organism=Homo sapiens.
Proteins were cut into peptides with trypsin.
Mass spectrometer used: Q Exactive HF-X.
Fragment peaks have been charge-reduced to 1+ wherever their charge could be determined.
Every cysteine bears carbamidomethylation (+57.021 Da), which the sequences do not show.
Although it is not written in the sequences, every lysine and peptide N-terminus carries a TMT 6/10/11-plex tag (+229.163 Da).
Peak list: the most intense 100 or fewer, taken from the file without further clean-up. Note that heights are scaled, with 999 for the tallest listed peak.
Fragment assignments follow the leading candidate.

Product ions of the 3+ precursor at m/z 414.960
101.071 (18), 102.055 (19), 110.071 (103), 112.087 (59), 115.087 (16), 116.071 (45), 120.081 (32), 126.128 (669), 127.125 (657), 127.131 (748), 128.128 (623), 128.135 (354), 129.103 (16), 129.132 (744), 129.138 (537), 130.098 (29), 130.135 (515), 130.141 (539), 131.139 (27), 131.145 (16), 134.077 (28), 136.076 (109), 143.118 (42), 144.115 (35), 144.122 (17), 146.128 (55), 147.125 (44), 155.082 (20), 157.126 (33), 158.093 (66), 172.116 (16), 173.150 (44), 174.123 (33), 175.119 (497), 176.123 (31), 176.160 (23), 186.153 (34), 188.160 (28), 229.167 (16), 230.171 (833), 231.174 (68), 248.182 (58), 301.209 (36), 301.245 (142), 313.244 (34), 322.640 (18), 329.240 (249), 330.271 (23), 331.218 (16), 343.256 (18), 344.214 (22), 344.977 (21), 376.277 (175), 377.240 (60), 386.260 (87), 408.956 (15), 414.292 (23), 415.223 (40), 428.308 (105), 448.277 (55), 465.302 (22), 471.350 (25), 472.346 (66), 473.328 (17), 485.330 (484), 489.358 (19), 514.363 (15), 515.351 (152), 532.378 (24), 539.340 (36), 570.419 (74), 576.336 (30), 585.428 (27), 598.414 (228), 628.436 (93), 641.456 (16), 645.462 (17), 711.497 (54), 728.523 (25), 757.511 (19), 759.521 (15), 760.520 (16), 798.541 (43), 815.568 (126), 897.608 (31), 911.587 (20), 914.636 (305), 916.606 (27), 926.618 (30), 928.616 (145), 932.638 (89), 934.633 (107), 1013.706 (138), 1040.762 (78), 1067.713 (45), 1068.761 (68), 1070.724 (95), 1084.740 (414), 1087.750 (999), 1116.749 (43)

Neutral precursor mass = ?
Take the m/z, subtract 1.00728, multiply what remains by 3, and you get 1241.858 Da.

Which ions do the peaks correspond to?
[(175.12, "y(1)"), (532.38, "y(2)"), (645.46, "y(3)"), (815.57, "y(5)"), (914.64, "y(6)"), (329.24, "b(1)"), (428.31, "b(2)"), (485.33, "b(3)"), (598.41, "b(4)"), (711.50, "b(5)"), (1068.76, "b(6)"), (158.09, "y(1)-NH3"), (515.35, "y(2)-NH3"), (628.44, "y(3)-NH3"), (798.54, "y(5)-NH3"), (897.61, "y(6)-NH3"), (301.25, "a(1)"), (570.42, "a(4)"), (1040.76, "a(6)"), (408.96, "p-H2O(3+)"), (641.46, "int(GIIK)"), (112.09, "Imm-R-NH3"), (230.17, "cleaved tag"), (126.13, "reporter"), (127.13, "reporter"), (127.13, "reporter"), (128.13, "reporter"), (128.14, "reporter"), (129.13, "reporter"), (129.14, "reporter"), (130.14, "reporter"), (130.14, "reporter"), (131.14, "reporter"), (131.15, "reporter"), (176.12, "y(1) isotope"), (231.17, "cleaved tag isotope")]

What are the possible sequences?
VVGIIKR 0.99

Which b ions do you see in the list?
b1, b2, b3, b4, b5 and b6.

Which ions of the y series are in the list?
y1, y2, y3, y5 and y6.

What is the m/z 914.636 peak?
Ion: y(6). m/z: 914.636. Corresponds to the last 6 residues (VGIIKR), charge 1+.

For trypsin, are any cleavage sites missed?
It contains 1, located after K6.